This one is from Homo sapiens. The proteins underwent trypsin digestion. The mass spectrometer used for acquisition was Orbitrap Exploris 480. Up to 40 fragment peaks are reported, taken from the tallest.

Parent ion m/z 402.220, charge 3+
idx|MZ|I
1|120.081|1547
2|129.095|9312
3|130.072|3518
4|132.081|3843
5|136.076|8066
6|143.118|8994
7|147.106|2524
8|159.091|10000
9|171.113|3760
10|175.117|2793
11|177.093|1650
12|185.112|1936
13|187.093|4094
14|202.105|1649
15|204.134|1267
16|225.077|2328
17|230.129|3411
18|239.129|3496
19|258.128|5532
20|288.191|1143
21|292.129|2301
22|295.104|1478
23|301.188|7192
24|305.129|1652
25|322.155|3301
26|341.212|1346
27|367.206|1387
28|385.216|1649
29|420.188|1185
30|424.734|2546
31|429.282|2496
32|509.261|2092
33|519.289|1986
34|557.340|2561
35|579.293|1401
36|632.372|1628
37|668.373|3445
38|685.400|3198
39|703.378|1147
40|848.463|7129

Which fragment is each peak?
  204.13 y2 +GK
  301.19 y3 +P
  429.28 y4 +K
  557.34 y5 +Q
  685.40 y6 +Q
  848.46 y7 +Y
  424.73 y7^2
  171.11 b2 +LG
  668.37 y6-17
  509.26 y8-17^2
  143.12 a2
  292.13 int(YQ)
  420.19 int(YQQ)
  136.08 immonium Y
  159.09 immonium W

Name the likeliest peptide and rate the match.
* LGWYQQKPGK	near certain, 99%

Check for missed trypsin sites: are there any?
Zero.

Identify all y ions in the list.
y2, y3, y4, y5, y6 and y7.